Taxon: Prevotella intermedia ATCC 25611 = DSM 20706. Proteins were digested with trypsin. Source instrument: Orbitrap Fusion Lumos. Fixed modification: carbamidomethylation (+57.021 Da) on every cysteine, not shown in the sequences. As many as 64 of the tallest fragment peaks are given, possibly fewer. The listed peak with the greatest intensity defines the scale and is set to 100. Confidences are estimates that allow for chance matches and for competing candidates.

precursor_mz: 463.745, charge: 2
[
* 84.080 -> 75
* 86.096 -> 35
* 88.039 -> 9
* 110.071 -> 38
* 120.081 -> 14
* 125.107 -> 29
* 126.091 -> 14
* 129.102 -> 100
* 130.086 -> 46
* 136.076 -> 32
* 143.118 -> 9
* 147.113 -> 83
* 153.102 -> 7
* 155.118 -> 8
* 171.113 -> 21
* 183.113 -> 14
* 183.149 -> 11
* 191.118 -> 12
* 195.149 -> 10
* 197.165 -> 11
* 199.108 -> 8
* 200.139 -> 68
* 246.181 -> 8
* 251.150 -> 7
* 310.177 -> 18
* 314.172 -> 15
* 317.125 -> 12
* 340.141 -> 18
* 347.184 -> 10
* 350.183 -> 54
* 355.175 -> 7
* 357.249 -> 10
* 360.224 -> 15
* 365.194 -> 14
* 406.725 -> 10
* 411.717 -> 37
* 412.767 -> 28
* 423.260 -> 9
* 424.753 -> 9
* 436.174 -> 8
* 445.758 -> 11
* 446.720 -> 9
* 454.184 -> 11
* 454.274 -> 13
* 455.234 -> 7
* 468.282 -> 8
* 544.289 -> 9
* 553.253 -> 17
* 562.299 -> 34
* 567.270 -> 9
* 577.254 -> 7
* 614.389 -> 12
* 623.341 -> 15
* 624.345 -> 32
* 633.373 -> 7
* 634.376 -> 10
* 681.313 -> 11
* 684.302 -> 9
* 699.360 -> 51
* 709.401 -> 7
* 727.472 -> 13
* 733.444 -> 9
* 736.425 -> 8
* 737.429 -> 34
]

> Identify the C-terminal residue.
The residue is lysine (K).

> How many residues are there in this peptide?
The peptide has 7 residues.

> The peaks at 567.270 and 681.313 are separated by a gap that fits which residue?
The residue mass of asparagine (N) is 114.043, which matches the gap of 114.043.

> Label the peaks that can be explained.
| m/z | ion |
|---|---|
| 147.113 | y1 +K |
| 246.181 | y2 +V |
| 360.224 | y3 +N |
| 562.299 | y4 +W[Oxidation] |
| 699.360 | y5 +H |
| 350.183 | y5++ |
| 406.725 | y6++ +L |
| 365.194 | b3 +NLH |
| 567.270 | b4 +W[Oxidation] |
| 681.313 | b5 +N |
| 129.102 | y1-H2O |
| 130.086 | y1-NH3 |
| 544.289 | y4-H2O |
| 347.184 | b3-H2O |
| 200.139 | a2 |
| 455.234 | parent-NH3++ |
| 454.184 | internal HW[Oxidation]N |
| 553.253 | internal HW[Oxidation]NV |
| 84.080 | immonium K-NH3 |
| 86.096 | immonium L/I |
| 110.071 | immonium H |

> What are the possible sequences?
NLHW[Oxidation]NVK
Est. probability: 90%
Alternatives: n/a

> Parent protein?
DNA starvation/stationary phase protection protein (CTM50_05990, A0A2D3NCE5), residues 37 to 43; the same sequence is also encoded elsewhere (other genes: 10).